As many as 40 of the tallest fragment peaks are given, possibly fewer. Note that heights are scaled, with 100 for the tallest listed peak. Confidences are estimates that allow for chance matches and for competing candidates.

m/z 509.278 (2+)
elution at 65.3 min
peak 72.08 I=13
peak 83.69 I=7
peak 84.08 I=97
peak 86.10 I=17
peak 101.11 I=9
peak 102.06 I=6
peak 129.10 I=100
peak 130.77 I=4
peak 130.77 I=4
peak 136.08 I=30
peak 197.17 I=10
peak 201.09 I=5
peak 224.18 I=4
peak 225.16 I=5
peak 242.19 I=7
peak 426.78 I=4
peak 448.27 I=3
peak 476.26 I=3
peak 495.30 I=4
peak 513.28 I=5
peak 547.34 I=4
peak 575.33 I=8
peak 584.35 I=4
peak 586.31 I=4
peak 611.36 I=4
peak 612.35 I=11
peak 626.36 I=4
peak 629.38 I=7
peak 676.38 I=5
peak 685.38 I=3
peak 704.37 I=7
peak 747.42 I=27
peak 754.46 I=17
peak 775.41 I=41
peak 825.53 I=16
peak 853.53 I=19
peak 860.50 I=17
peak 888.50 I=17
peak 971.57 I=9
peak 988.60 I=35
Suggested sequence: ELAEVKDTL (0.99)
Chemical formula: C44H76N10O17 | Backbone bonds with an ion: 5 of 8 | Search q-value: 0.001 | Protein: EMILIN-2 (EMILIN2, Q9BXX0) | Position in protein: 265-273 | Protein's organism: Homo sapiens | Neutral mass: 1016.541 Da | Order not shown by the fragments: K6-L9
Labelled peaks:
775.41,y7
888.50,y8
86.10,L/I immonium
72.08,V immonium
575.33,y5
704.37,y6
102.06,a1
476.26,y4

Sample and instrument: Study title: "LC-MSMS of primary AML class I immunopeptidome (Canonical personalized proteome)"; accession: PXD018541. Origin (species): Homo sapiens. Experimental condition: material: leukemic blasts; clinical group: acute myeloid leukemia; extract: MHC class I peptides. Enzyme field: none; sample not digested. Recorded on Q Exactive HF.